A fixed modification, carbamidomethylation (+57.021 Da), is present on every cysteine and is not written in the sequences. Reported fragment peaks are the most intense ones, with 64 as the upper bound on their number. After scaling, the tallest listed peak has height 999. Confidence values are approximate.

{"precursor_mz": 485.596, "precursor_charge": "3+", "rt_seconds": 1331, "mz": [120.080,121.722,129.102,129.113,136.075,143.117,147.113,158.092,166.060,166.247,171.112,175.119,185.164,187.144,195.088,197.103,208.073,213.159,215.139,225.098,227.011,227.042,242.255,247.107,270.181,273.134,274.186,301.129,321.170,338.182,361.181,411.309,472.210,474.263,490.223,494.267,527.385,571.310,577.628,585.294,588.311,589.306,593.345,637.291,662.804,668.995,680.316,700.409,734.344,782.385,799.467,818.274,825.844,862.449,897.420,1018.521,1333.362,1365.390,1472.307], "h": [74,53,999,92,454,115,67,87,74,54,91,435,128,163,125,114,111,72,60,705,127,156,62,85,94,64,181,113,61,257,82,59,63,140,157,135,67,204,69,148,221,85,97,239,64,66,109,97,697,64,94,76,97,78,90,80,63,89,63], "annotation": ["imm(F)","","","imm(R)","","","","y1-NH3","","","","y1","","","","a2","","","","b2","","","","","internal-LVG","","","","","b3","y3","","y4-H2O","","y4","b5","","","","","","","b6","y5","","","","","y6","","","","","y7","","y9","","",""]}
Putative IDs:
#1 SHLVGVKPFEADR - 99%
Modifications: none | Bonds covered: 10 of 12 | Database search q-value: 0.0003 | Precursor neutral mass: 1453.766 Da | Order not fixed by the main ion series: S1-H2, A11-D12

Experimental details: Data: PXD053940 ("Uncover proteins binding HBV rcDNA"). Species of origin: Homo sapiens. Cleaved with trypsin. MS instrument: Orbitrap Exploris 480 | fragmentation: HCD.